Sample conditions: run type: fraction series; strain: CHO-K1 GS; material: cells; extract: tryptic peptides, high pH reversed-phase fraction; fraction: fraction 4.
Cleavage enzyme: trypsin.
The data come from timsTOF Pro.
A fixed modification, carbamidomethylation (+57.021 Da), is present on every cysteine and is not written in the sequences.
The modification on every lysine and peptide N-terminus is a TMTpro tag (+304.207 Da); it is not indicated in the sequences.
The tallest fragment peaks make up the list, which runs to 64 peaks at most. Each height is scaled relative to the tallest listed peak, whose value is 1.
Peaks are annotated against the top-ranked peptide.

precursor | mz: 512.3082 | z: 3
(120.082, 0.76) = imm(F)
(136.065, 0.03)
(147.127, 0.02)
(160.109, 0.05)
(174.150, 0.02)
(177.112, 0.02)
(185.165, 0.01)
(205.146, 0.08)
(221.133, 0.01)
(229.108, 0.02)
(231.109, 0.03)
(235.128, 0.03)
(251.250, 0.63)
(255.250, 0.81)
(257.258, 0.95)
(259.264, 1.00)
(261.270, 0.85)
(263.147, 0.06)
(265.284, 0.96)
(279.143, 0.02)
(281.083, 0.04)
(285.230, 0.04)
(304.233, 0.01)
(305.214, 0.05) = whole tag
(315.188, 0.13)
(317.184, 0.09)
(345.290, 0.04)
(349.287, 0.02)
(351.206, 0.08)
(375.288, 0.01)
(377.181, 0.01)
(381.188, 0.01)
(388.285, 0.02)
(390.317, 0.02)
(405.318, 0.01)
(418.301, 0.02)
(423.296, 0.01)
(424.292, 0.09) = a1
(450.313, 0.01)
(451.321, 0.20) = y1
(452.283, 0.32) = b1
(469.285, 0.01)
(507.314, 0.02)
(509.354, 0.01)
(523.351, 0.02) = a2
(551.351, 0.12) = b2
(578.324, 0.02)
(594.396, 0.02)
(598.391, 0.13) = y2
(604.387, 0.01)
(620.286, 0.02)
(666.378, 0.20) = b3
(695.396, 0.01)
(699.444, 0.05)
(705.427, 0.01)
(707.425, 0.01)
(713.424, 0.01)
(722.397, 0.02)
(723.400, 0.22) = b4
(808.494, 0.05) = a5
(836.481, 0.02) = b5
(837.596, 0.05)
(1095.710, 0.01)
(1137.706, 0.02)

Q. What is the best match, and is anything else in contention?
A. FVDGLTFK [near certain]

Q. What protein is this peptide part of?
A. RNA helicase (Mov10, A0A8C2LZL3), residues 438 to 445 (other genes whose proteins hold it: 1).

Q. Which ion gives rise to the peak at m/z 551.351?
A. m/z 551.351 is labelled b2, which refers to the first 2 residues (FV), charge 1+.